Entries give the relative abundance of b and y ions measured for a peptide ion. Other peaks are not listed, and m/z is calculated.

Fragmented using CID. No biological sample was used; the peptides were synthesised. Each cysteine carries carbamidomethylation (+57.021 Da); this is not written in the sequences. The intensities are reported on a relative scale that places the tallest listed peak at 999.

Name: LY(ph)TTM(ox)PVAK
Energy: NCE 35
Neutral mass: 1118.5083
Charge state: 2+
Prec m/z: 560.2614
218.150 ... 70 y2
317.218 ... 30 y3
331.681 ... 20 y6^2+
357.121 ... 529 b2
382.205 ... 20 y7^2+
414.271 ... 470 y4
458.169 ... 170 b3
503.719 ... 50 y8^2+
662.354 ... 370 y6
706.252 ... 140 b5
763.402 ... 999 y7
902.373 ... 60 b7
973.410 ... 70 b8
1006.432 ... 140 y8

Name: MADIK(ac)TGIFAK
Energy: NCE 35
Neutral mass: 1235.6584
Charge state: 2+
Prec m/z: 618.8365
203.085 ... 80 b2
218.150 ... 60 y2
318.112 ... 350 b3
318.689 ... 30 y6^2+
365.218 ... 330 y3
403.742 ... 80 y7^2+
431.196 ... 160 b4
460.284 ... 70 y8^2+
478.302 ... 110 y4
517.798 ... 280 y9^2+
535.324 ... 330 y5
553.316 ... 110 y10^2+
601.301 ... 340 b5
636.372 ... 769 y6
702.349 ... 100 b6
759.371 ... 50 b7
806.477 ... 999 y7
872.455 ... 210 b8
919.561 ... 220 y8
1019.523 ... 100 b9
1034.588 ... 460 y9
1090.560 ... 110 b10
1105.625 ... 110 y10

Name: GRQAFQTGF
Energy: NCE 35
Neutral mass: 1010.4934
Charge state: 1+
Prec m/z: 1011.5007
324.155 ... 62 y3
342.188 ... 250 b3
413.226 ... 250 b4
452.214 ... 250 y4
560.294 ... 437 b5
599.282 ... 187 y5
670.320 ... 62 y6
688.353 ... 624 b6
789.400 ... 312 b7
798.378 ... 125 y7
846.422 ... 999 b8
954.479 ... 187 y8

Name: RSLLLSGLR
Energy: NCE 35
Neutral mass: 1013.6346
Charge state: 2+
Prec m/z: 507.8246
175.119 ... 480 y1
345.224 ... 80 y3
357.224 ... 40 b3
432.257 ... 160 y4
470.309 ... 280 b4
545.341 ... 200 y5
583.393 ... 440 b5
658.425 ... 240 y6
670.425 ... 280 b6
727.446 ... 559 b7
771.509 ... 360 y7
840.530 ... 999 b8
858.541 ... 999 y8

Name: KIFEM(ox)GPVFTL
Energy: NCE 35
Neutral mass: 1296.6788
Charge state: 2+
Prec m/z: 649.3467
233.150 ... 170 y2
242.186 ... 10 b2
380.218 ... 200 y3
389.255 ... 40 b3
459.741 ... 10 b8^2+
518.297 ... 90 b4
533.276 ... 140 b9^2+
576.339 ... 30 y5
583.799 ... 999 b10^2+
633.361 ... 70 y6
665.333 ... 80 b5
722.354 ... 30 b6
780.396 ... 50 y7
909.439 ... 50 y8
918.475 ... 659 b8
1056.507 ... 30 y9
1065.544 ... 500 b9
1166.591 ... 30 b10

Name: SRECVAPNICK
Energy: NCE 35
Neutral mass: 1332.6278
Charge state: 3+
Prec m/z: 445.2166
307.143 ... 60 y2
316.645 ... 310 b5^2+
352.163 ... 999 b6^2+
400.690 ... 10 b7^2+
401.218 ... 10 y7^2+
420.228 ... 30 y3
514.253 ... 10 b9^2+
533.214 ... 20 b4
534.270 ... 20 y4
545.755 ... 20 y9^2+
594.268 ... 50 b10^2+
631.323 ... 669 y5
632.282 ... 300 b5
702.360 ... 60 y6
703.319 ... 160 b6

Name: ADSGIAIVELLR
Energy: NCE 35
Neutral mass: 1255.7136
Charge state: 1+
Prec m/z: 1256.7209
401.287 ... 20 y3
628.330 ... 10 b7
813.519 ... 10 y7
856.441 ... 20 b9
969.525 ... 10 b10
983.625 ... 20 y9
1070.657 ... 999 y10

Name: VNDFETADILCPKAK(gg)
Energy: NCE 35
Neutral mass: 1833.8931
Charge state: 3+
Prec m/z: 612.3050
214.119 ... 70 b2
230.648 ... 10 y3^2+
261.156 ... 60 y1
279.174 ... 80 y4^2+
329.146 ... 70 b3
332.193 ... 40 y2
359.189 ... 200 y5^2+
415.731 ... 130 y6^2+
460.288 ... 40 y3
472.273 ... 70 y7^2+
476.214 ... 80 b4
529.787 ... 110 y8^2+
557.341 ... 999 y4
565.305 ... 140 y9^2+
605.257 ... 40 b5
680.350 ... 280 y11^2+
706.304 ... 50 b6
717.371 ... 569 y5
752.361 ... 30 b13^2+
753.885 ... 400 y12^2+
777.341 ... 40 b7
787.880 ... 90 b14^2+
811.398 ... 899 y13^2+
830.455 ... 170 y6
868.420 ... 310 y14^2+
892.368 ... 160 b8
943.539 ... 20 y7
1005.452 ... 270 b9
1118.536 ... 120 b10
1278.567 ... 10 b11

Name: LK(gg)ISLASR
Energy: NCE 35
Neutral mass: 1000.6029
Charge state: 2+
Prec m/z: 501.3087
175.119 ... 20 y1
262.151 ... 40 y2
333.188 ... 90 y3
356.229 ... 250 b2
444.767 ... 240 y7^2+
446.272 ... 60 y4
469.313 ... 200 b3
533.304 ... 380 y5
556.345 ... 20 b4
646.388 ... 999 y6
669.429 ... 40 b5
740.466 ... 30 b6
827.499 ... 10 b7
888.526 ... 20 y7

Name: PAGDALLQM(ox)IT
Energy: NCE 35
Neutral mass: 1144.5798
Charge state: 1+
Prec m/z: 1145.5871
341.146 ... 90 b4
412.183 ... 30 b5
508.244 ... 30 y4
525.267 ... 140 b6
621.328 ... 60 y5
638.351 ... 240 b7
734.412 ... 30 y6
766.409 ... 330 b8
805.449 ... 50 y7
913.445 ... 360 b9
977.497 ... 40 y9
1026.529 ... 999 b10
1048.534 ... 10 y10

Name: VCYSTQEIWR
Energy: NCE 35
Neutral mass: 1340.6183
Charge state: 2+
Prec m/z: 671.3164
260.106 ... 300 b2
361.198 ... 310 y2
423.170 ... 130 b3
474.282 ... 120 y3
510.202 ... 50 b4
541.767 ... 20 y8^2+
603.325 ... 170 y4
611.249 ... 20 b5
621.782 ... 180 y9^2+
731.383 ... 150 y5
739.308 ... 50 b6
832.431 ... 170 y6
868.351 ... 60 b7
919.463 ... 450 y7
981.435 ... 160 b8
1082.526 ... 999 y8
1167.514 ... 80 b9

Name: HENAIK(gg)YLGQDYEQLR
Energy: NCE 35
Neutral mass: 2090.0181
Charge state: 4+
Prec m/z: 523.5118
175.119 ... 60 y1
208.634 ... 10 y3^2+
226.598 ... 20 b4^2+
267.109 ... 10 b2
273.156 ... 30 y4^2+
283.140 ... 190 b5^2+
288.203 ... 100 y2
354.687 ... 100 y5^2+
361.858 ... 20 b8^3+
381.152 ... 70 b3
404.209 ... 170 b6^2+
412.201 ... 120 y6^2+
416.262 ... 390 y3
423.551 ... 50 b10^3+
452.189 ... 519 b4
461.893 ... 150 b11^3+
476.230 ... 90 y7^2+
485.741 ... 150 b7^2+
509.591 ... 100 y11^3+
516.248 ... 20 b12^3+
542.283 ... 170 b8^2+
545.304 ... 539 y4
547.286 ... 70 y12^3+
559.262 ... 180 b13^3+
561.283 ... 70 y9^2+
565.273 ... 430 b5
570.793 ... 130 b9^2+
601.948 ... 60 b14^3+
634.823 ... 240 b10^2+
639.643 ... 80 b15^3+
642.815 ... 240 y10^2+
692.336 ... 999 b11^2+
708.367 ... 130 y5
763.884 ... 649 y11^2+
773.868 ... 280 b12^2+
807.411 ... 20 b6
820.426 ... 50 y12^2+
823.394 ... 110 y6
838.389 ... 40 b13^2+
902.418 ... 30 b14^2+